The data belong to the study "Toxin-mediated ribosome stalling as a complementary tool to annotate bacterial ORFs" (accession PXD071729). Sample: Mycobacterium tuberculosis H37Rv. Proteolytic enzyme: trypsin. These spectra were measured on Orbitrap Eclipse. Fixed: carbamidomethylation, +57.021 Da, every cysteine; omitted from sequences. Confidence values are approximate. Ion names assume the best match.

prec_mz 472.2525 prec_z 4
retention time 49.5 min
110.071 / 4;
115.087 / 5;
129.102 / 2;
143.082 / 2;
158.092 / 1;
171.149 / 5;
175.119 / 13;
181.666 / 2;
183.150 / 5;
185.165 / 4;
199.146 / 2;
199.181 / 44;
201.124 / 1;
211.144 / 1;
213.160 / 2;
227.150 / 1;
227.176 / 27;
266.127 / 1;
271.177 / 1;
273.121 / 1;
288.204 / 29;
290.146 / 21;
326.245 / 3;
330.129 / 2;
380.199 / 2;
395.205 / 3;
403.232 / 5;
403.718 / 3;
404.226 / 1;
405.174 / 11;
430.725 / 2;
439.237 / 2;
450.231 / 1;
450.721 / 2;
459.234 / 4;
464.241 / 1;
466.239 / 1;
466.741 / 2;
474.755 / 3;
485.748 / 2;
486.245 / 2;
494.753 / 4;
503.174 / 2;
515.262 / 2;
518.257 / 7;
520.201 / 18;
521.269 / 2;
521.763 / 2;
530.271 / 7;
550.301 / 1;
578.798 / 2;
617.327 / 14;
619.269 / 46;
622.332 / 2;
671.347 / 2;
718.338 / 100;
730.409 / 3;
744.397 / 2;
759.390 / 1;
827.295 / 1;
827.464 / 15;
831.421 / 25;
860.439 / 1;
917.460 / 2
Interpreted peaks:
175.119,y1
288.204,y2
403.232,y3
518.257,y4
617.327,y5
730.409,y6
827.464,y7
143.082,b2
466.239,b9^2
530.271,b10^2
578.798,b11^2
158.092,y1-NH3
271.177,y2-NH3
521.269,b10-H2O^2
115.087,a2
330.129,int. VDD
110.071,Imm-H
466.741,b9^2 isotope
Likeliest peptide: AAGTHKLDHQPIVDDIR (near certain)
Theoretical neutral mass: 1884.9806 Da | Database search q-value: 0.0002 | From protein: Long-chain-fatty-acid--AMP ligase FadD32 (fadD32, O53580) | Location: 563-579
Likely also present: ILVVDDDR, 2+, precursor 472.76. Ions: b2 227.176, y2 290.146, b3 326.245, y3 405.174, y4 520.201, y5 619.269, y6 718.338, y7 831.421